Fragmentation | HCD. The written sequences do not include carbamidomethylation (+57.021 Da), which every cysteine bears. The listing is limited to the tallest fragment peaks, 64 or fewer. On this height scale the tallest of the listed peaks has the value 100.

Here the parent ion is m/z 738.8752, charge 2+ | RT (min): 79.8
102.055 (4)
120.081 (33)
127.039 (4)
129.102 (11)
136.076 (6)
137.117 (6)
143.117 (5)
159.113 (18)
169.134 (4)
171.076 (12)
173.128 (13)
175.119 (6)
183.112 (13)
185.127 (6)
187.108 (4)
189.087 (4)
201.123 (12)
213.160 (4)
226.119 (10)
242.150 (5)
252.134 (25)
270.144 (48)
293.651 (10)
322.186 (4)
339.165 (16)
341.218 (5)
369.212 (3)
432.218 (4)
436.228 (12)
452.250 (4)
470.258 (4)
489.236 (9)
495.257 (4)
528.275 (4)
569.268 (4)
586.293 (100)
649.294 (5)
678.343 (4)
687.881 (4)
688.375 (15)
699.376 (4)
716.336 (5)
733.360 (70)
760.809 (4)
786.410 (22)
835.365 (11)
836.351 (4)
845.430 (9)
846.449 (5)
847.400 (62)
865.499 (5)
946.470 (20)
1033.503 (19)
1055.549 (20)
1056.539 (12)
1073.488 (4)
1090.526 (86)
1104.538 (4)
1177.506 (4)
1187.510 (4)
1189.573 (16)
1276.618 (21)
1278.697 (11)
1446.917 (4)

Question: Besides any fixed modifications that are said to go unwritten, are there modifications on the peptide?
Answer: No, nothing to report.

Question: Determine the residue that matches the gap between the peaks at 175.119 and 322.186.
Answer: Gap: 147.067 | Match: phenylalanine (F) | Residue mass: 147.068

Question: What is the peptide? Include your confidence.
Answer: VTSVGSVNPAENFR, near certain, 99%

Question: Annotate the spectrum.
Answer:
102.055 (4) imm(E)
120.081 (33) imm(F)
127.039 (4) ?
129.102 (11) ?
136.076 (6) ?
137.117 (6) ?
143.117 (5) ?
159.113 (18) int(SV-CO)
169.134 (4) ?
171.076 (12) int(TS-H2O)
173.128 (13) a2
175.119 (6) y1
183.112 (13) b2-H2O
185.127 (6) ?
187.108 (4) int(SV)
189.087 (4) int(TS)
201.123 (12) b2
213.160 (4) ?
226.119 (10) ?
242.150 (5) ?
252.134 (25) ?
270.144 (48) b3-H2O
293.651 (10) ?
322.186 (4) y2
339.165 (16) ?
341.218 (5) ?
369.212 (3) b4-H2O
432.218 (4) ?
436.228 (12) y3
452.250 (4) ?
470.258 (4) ?
489.236 (9) ?
495.257 (4) ?
528.275 (4) ?
569.268 (4) ?
586.293 (100) y11-H2O 2+
649.294 (5) ?
678.343 (4) ?
687.881 (4) ?
688.375 (15) ?
699.376 (4) ?
716.336 (5) y6-NH3
733.360 (70) y6
760.809 (4) ?
786.410 (22) ?
835.365 (11) ?
836.351 (4) ?
845.430 (9) ?
846.449 (5) ?
847.400 (62) y7
865.499 (5) ?
946.470 (20) y8
1033.503 (19) y9
1055.549 (20) ?
1056.539 (12) ?
1073.488 (4) y10-NH3
1090.526 (86) y10
1104.538 (4) ?
1177.506 (4) ?
1187.510 (4) ?
1189.573 (16) ?
1276.618 (21) y12
1278.697 (11) ?
1446.917 (4) ?

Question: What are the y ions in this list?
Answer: y1, y2, y3, y6, y7, y8, y9, y10 and y12.

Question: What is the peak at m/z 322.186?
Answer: The signal at m/z 322.186 corresponds to y2, namely the last 2 residues (FR), charge 1+.

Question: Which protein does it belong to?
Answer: X-ray repair cross-complementing protein 5 (XRCC5, P13010), residues 586 to 599.